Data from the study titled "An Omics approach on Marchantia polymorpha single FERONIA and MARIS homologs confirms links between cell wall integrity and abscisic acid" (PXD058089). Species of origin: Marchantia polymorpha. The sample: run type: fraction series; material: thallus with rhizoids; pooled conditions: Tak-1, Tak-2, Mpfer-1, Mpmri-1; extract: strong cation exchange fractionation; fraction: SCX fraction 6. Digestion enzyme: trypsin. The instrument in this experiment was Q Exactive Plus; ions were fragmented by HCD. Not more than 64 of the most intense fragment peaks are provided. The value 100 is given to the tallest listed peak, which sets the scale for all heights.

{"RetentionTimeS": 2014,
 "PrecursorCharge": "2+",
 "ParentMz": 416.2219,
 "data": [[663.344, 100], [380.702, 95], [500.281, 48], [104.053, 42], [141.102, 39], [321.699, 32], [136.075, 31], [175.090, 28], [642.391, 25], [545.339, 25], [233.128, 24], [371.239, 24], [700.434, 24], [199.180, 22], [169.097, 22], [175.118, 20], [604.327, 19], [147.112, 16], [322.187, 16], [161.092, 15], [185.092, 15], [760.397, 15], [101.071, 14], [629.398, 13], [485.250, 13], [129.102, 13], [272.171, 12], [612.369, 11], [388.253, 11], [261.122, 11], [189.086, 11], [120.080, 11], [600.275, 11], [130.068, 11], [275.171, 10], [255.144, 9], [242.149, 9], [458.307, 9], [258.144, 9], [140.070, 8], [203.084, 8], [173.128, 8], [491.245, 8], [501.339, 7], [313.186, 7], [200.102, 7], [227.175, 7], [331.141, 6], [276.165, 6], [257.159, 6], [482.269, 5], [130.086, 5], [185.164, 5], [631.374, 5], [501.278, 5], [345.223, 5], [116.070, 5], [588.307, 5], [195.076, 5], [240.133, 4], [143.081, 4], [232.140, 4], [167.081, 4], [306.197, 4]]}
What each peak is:
imm. Y: 136.075
a2: 141.102
b2: 169.097
y1: 175.118
int(PY-CO): 233.128
y2-NH3: 255.144
int(PY): 261.122
y2: 272.171
y3: 371.239
y6 2+: 380.702
y4-H2O: 482.269
y4: 500.281
y5: 663.344
y6: 760.397
Suggested sequence: APYEVPR, probability 0.99
Modified residues: none
Chemical formula: C38H58N10O11
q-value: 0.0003
Protein's organism: Marchantia polymorpha
Precursor neutral mass: 830.429 Da
Stretches of unproven order: none
Looks chimeric with: MAQILQK (2+, m/z 416.24): y1 147.112, b2 203.084, y2 275.171, b3 331.141, y3 388.253, y4 501.339, y5 629.398, y6 700.434